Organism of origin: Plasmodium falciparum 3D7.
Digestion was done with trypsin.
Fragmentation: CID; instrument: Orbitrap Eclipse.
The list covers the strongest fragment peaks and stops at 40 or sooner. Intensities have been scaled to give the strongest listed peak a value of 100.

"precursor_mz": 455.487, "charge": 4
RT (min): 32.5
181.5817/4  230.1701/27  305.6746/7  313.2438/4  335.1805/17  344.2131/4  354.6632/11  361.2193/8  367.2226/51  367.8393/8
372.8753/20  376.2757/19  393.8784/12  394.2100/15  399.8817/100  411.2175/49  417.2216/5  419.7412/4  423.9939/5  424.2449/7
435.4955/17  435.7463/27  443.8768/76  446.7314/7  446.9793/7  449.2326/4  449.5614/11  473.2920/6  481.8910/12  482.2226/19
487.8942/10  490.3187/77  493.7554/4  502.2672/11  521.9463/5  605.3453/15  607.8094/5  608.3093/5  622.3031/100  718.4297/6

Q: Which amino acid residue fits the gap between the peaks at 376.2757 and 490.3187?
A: Between the peaks lies a gap of 114.0430, matching asparagine (N), for which the residue mass is 114.0429.

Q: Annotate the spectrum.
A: {"y1 +K[TMT6plex]": 376.28, "y2 +N": 490.32, "y3 +D": 605.35, "y4 +I": 718.43, "y7+++ +RRS[Phospho]": 399.88, "b1 +[TMT6plex]-N": 344.21, "b3 +YD": 622.30, "b6+++ +RRS[Phospho]": 367.84, "b8+++ +ID": 443.88, "b9+++ +N": 481.89, "y2-NH3": 473.29, "b6-H3PO4++": 502.27, "cleaved tag": 230.17, "b9+++ iso1": 482.22}

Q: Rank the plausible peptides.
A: [TMT6plex]-NYDRRS[Phospho]IDNK[TMT6plex] (confidence 0.99)